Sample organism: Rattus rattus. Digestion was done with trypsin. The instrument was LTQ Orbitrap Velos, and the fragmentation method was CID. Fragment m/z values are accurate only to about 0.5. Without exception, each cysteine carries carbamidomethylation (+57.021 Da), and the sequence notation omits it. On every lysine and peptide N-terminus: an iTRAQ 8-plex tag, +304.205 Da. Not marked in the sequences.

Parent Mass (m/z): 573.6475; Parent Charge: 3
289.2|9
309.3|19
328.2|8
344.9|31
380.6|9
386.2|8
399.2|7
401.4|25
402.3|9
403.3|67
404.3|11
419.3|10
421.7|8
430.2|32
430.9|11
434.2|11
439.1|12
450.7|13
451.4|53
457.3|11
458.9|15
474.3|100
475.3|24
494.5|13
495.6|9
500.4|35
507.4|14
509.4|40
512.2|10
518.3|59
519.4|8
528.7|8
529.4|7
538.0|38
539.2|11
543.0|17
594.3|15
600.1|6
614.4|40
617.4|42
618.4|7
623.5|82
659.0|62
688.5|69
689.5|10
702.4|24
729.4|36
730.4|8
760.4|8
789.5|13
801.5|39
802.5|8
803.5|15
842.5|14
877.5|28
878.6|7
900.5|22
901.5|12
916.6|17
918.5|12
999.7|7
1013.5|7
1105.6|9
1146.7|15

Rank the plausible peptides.
NVVALDTEVANNR (almost certain, 99%)

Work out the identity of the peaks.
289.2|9 y2
309.3|19 unassigned
328.2|8 unassigned
344.9|31 b4^2
380.6|9 unassigned
386.2|8 y3-17
399.2|7 unassigned
401.4|25 unassigned
402.3|9 unassigned
403.3|67 y3
404.3|11 y3 iso1
419.3|10 b1
421.7|8 unassigned
430.2|32 unassigned
430.9|11 unassigned
434.2|11 unassigned
439.1|12 unassigned
450.7|13 unassigned
451.4|53 unassigned
457.3|11 y4-17
458.9|15 b6^2
474.3|100 y4
475.3|24 y4 iso1
494.5|13 unassigned
495.6|9 unassigned
500.4|35 b2-18 or b7-18^2
507.4|14 y9-18^2
509.4|40 b7^2
512.2|10 unassigned
518.3|59 b2
519.4|8 b2 iso1
528.7|8 unassigned
529.4|7 unassigned
538.0|38 unassigned
539.2|11 unassigned
543.0|17 y10-18^2
594.3|15 unassigned
600.1|6 unassigned
614.4|40 b9-18^2
617.4|42 b3
618.4|7 b3 iso1
623.5|82 b9^2
659.0|62 b10^2
688.5|69 b4
689.5|10 b4 iso1
702.4|24 y6
729.4|36 unassigned
730.4|8 unassigned
760.4|8 unassigned
789.5|13 unassigned
801.5|39 b5
802.5|8 b5 iso1
803.5|15 y7
842.5|14 unassigned
877.5|28 unassigned
878.6|7 unassigned
900.5|22 y8-18
901.5|12 y8-18 iso1
916.6|17 b6
918.5|12 y8
999.7|7 b7-18
1013.5|7 y9-18
1105.6|9 unassigned
1146.7|15 b8

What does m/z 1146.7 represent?
m/z 1146.7 corresponds to b8, i.e. the first 8 residues (NVVALDTE), charge 1+.